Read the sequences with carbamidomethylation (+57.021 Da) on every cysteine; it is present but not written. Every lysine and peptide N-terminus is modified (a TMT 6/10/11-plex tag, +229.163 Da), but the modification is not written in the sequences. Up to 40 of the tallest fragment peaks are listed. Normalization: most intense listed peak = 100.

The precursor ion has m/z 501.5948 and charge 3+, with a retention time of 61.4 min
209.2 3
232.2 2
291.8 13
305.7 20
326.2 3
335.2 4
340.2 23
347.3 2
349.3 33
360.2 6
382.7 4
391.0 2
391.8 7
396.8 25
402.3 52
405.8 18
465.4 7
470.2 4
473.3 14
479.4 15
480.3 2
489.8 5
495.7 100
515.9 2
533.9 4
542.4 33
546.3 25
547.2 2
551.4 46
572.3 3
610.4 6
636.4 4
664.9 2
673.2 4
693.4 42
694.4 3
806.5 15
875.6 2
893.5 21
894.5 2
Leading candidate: GDAHSLFWQGR - confident
PTMs: only the fixed ones; Elemental formula: C65[13C]4H100N19[15N]O18; Monoisotopic mass: 1501.7629 Da; Backbone bonds with an ion: 8 of 10; Source protein: Guanine nucleotide exchange factor VAV3 (VAV3, Q9UKW4); Protein positions: 630-640
Peak assignments: {"y2": 232.2, "b4++": 305.7, "b5-H2O++": 340.2, "y5++": 347.3, "b5++": 349.3, "y3": 360.2, "b6-H2O++": 396.8, "b2": 402.3, "b6++": 405.8, "b3": 473.3, "b7++": 479.4, "p-H2O+++": 495.7, "y9-H2O++": 542.4, "y4": 546.3, "y4 isotope": 547.2, "y9++": 551.4, "b8++": 572.3, "b4": 610.4, "b9++": 636.4, "y5": 693.4, "y5 isotope": 694.4, "y6": 806.5, "y7": 893.5, "y7 isotope": 894.5}

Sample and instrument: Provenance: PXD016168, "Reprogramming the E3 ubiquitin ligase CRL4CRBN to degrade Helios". Taxonomy: Homo sapiens. Sample conditions: run type: fraction series; strain: Jurkat; material: cells; health: T-cell acute lymphoblastic leukemia cell line; time: 4 hours; tmt channels: vehicle (DMSO) x3, ALV1 1 µM, ALV2 1 µM; fraction: 19. The digest was prepared with trypsin. Acquisition details: instrument Orbitrap Fusion Lumos, fragmentation CID. Low-resolution MS/MS; allow 0.5 m/z on fragment masses.